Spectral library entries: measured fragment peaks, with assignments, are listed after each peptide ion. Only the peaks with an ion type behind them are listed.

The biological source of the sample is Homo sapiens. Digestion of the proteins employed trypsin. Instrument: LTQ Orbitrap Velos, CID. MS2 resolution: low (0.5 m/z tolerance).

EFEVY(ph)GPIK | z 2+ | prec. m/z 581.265
```
(249.20) 271 (a2)
(259.13) 1243 (b2-H2O)
(277.10) 374 (b2)
(357.44) 401 (y3)
(388.22) 3132 (b3-H2O)
(406.31) 381 (b3)
(414.33) 3271 (y4)
(415.35) 919 (y4 M+1)
(434.40) 1703 (y7-H2O 2+)
(443.37) 596 (y7 2+)
(487.26) 2129 (b4-H2O)
(488.22) 648 (b4-H2O M+1)
(505.35) 290 (b4)
(657.39) 9999 (y5)
(658.44) 2739 (y5 M+1)
(730.32) 1188 (b5-H2O)
(756.49) 3017 (y6)
(757.49) 1255 (y6 M+1)
(787.34) 259 (b6-H2O)
(867.59) 723 (y7-H2O)
(885.60) 384 (y7)
(997.49) 386 (b8-H2O)
```
Conf.: secure

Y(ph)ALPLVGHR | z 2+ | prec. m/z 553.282
```
(216.01) 2175 (a1)
(287.08) 1763 (a2)
(297.08) 1530 (b2-H2O)
(315.08) 3146 (b2)
(369.17) 4711 (y3)
(468.32) 1479 (y4)
(507.24) 2542 (b4-H2O)
(525.30) 2870 (b4)
(678.49) 9999 (y6)
(679.40) 3705 (y6 M+1)
(737.39) 1813 (b6)
```
Conf.: secure

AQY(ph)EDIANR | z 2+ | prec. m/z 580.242
```
(200.02) 1649 (b2)
(360.19) 7338 (y3)
(443.17) 3985 (b3)
(473.30) 6777 (y4)
(474.26) 1471 (y4 M+1)
(588.39) 3304 (y5)
(687.22) 2617 (b5)
(717.36) 5871 (y6)
(718.43) 1857 (y6 M+1)
(800.32) 2254 (b6)
(960.51) 9999 (y7)
(961.41) 4681 (y7 M+1)
```
Conf.: secure